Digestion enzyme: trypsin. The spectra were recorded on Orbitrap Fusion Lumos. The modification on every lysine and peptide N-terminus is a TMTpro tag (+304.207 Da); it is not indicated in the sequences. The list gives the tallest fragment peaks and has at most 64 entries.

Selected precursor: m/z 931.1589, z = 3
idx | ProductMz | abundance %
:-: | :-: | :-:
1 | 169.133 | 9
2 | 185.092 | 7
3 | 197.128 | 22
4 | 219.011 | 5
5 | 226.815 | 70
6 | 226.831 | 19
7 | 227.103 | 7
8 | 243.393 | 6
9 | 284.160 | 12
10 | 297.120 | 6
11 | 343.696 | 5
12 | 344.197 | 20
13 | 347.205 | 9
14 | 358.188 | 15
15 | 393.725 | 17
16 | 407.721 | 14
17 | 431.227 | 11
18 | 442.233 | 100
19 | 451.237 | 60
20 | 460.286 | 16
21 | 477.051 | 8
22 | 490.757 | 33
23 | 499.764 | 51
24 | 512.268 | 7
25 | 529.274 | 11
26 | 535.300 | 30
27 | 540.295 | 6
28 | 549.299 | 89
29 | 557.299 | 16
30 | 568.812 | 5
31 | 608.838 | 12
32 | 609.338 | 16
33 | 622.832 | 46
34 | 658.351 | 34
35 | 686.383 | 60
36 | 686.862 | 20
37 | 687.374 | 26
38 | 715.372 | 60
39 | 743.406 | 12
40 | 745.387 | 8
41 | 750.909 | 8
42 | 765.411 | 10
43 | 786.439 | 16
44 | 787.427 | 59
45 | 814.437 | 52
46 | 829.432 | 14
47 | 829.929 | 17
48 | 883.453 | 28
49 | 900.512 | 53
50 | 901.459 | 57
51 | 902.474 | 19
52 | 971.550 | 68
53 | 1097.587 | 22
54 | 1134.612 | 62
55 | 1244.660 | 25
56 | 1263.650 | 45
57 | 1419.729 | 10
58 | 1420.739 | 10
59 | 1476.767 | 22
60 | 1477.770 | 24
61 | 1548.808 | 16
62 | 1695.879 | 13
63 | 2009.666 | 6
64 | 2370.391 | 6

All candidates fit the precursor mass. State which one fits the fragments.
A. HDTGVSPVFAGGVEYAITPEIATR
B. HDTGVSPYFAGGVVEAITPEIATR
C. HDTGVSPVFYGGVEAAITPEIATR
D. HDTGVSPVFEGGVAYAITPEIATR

Option: A; peptide: HDTGVSPVFAGGVEYAITPEIATR. Matched b and y ions stand at 25 for A, 16 for B, 20 for C and 22 for D.

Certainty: secure, 99%
Annotation: y3 = 347.205, y4 = 460.286, y6 = 686.383, y6(2+) = 343.696, y7 = 787.427, y8 = 900.512, y9 = 971.550, y10 = 1134.612, y11 = 1263.650, y14 = 1476.767, b2 = 557.299, b3 = 658.351, b4 = 715.372, b4(2+) = 358.188, b5 = 814.437, b5(2+) = 407.721, b6 = 901.459, b6(2+) = 451.237, b7(2+) = 499.764, b8 = 1097.587, b8(2+) = 549.299, b9 = 1244.660, b9(2+) = 622.832, b11(2+) = 686.862, b14(2+) = 829.432, b6-H2O = 883.453, b6-H2O(2+) = 442.233, b7-H2O(2+) = 490.757, b8-H2O(2+) = 540.295, a4 = 687.374, a5 = 786.439, internal PV-CO = 169.133, internal SP = 185.092, internal PV = 197.128, internal PE = 227.103, internal VSP = 284.160, internal PVF = 344.197, internal SPVF = 431.227, internal PEIAT = 512.268, internal PVFAGG = 529.274, b14(2+) iso1 = 829.929, y14 iso1 = 1477.770